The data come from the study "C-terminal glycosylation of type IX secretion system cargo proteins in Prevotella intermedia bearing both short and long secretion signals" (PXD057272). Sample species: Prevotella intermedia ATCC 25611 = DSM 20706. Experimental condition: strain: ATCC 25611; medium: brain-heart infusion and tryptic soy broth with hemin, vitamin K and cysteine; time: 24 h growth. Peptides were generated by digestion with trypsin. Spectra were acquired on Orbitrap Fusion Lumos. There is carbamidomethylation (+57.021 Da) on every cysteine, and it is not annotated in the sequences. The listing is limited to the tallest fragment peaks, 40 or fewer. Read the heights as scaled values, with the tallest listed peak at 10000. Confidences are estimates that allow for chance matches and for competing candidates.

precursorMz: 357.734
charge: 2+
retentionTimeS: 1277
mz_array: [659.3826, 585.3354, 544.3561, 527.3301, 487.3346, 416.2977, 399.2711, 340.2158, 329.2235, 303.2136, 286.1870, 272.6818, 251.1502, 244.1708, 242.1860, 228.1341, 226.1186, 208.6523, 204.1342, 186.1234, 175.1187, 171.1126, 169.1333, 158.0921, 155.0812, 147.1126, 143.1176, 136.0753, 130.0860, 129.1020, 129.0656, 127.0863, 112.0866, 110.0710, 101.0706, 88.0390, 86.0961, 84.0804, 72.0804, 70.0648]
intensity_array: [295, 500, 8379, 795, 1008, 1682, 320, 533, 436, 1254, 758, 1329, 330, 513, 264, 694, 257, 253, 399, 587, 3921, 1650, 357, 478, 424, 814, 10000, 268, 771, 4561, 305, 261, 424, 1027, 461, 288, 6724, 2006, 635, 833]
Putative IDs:
1. GLGALKR - 0.99
Mods: none | Chemical formula: C31H59N11O8 | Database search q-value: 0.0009 | Measured neutral mass: 713.453 Da | Stretches of unproven order: none
Ion assignments: y1 +R = 175.1187 | y2 +K = 303.2136 | y3 +L = 416.2977 | y4 +A = 487.3346 | y4++ = 244.1708 | y5 +G = 544.3561 | y5++ = 272.6818 | y6++ +L = 329.2235 | b2 +GL = 171.1126 | b3 +G = 228.1341 | y1-NH3 = 158.0921 | y2-NH3 = 286.1870 | y3-NH3 = 399.2711 | y5-NH3 = 527.3301 | a2 = 143.1176 | GA-CO internal = 101.0706 | GA internal = 129.0656 | LK internal = 242.1860 | imm(K-NH3) = 84.0804 | imm(L/I) = 86.0961 | imm(R-NH3) = 112.0866